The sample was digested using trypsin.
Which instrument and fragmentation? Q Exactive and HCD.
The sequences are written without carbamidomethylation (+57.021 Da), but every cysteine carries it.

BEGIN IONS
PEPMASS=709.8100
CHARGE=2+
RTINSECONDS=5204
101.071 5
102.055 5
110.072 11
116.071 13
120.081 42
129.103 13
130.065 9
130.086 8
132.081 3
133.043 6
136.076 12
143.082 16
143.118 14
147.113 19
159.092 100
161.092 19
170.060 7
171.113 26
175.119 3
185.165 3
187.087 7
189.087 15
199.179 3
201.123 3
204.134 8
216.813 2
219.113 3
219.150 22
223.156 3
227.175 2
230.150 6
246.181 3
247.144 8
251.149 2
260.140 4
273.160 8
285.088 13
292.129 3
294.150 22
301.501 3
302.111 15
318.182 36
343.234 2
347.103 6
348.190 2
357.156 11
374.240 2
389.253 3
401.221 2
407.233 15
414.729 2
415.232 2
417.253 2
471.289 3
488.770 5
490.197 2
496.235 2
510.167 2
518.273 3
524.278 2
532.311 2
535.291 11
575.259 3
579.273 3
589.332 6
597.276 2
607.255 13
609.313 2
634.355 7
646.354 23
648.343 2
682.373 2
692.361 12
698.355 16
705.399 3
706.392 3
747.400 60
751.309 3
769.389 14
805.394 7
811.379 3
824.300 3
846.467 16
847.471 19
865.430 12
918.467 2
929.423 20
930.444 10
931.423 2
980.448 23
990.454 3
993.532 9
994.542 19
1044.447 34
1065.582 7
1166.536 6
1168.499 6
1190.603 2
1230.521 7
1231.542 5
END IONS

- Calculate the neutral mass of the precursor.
  1417.605 Da; that is (m/z − 1.00728) times 2.

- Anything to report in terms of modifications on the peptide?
  Affirmative: oxidation on M10.

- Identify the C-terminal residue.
  K = lysine.

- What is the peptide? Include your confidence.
  STWDCAYQIM[+15.9949]K
Certainty: very strong

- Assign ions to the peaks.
  immonium Q = 101.071, y1-H2O = 129.103, y1-NH3 = 130.086, immonium C(cam) = 133.043, immonium Y = 136.076, y1 = 147.113, immonium W = 159.092, a2 = 161.092, b2 = 189.087, y2-CH4SO = 230.150, y2 = 294.150, y3-CH4SO = 343.234, int. DCA = 347.103, b3-H2O = 357.156, y3 = 407.233, y4-CH4SO = 471.289, b4 = 490.197, int. DCAY = 510.167, y4 = 535.291, y9-NH3++ = 607.255, y5-CH4SO = 634.355, y5 = 698.355, y6-CH4SO = 705.399, y6 = 769.389, y7-CH4SO = 865.430, y7 = 929.423, y8-CH4SO = 980.448, y8 = 1044.447, y9-CH4SO = 1166.536, y9 = 1230.521

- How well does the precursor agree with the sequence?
  The theoretical m/z is 709.8076, which gives an error of +3.4 ppm.

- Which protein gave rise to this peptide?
  Citrate transport protein (SLC25A1, A0A8V0ZCP8, Gallus gallus), residues 257 to 267.

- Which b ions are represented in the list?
  b2 and b4.

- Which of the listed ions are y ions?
  y1, y2, y3, y4, y5, y6, y7, y8 and y9.